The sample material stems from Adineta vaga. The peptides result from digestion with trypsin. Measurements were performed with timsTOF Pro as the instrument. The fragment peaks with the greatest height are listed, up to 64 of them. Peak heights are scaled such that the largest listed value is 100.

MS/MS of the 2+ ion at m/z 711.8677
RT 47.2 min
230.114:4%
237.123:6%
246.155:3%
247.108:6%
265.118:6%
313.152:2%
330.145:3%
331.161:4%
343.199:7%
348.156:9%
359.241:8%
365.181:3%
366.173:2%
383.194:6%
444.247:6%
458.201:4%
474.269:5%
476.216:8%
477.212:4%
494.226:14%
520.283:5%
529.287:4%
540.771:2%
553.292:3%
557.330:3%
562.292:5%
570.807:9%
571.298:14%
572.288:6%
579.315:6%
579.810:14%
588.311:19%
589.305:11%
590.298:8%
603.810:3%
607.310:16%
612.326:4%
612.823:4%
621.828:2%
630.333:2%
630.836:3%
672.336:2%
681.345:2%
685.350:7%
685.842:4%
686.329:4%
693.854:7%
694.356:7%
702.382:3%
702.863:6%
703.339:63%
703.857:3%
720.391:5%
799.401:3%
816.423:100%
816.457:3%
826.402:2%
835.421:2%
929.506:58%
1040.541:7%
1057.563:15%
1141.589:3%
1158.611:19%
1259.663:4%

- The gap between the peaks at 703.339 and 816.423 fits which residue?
  Delta = 113.084; match: leucine or isoleucine (L/I) (residue mass 113.084).

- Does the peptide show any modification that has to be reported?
  No modifications to list.

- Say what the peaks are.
  230.114 [int(TQ)]; 237.123 [a2]; 246.155 [y2]; 247.108 [b2-H2O]; 265.118 [b2]; 313.152 [int(TTQ-H2O)]; 331.161 [int(TTQ)]; 343.199 [int(TQL)]; 348.156 [b3-H2O]; 359.241 [y3]; 444.247 [int(TTQL)]; 474.269 [y4]; 476.216 [b4-H2O]; 494.226 [b4]; 520.283 [y9-H2O++]; 529.287 [y9++]; 570.807 [y10-H2O++]; 571.298 [y10-NH3++]; 579.315 [a5]; 579.810 [y10++]; 588.311 [y5]; 589.305 [b5-H2O]; 607.310 [b5]; 621.828 [y11-NH3++]; 630.333 [y11++]; 630.836 [y11++ isotope]; 702.382 [b6-H2O]; 702.863 [precursor-H2O++]; 703.339 [y6]; 720.391 [b6]; 799.401 [y7-NH3]; 816.423 [y7]; 835.421 [b7]; 929.506 [y8]; 1040.541 [y9-NH3]; 1057.563 [y9]; 1141.589 [y10-NH3]; 1158.611 [y10]; 1259.663 [y11]

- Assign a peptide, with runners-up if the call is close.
  YTTQLLDNDIAR, probability 0.99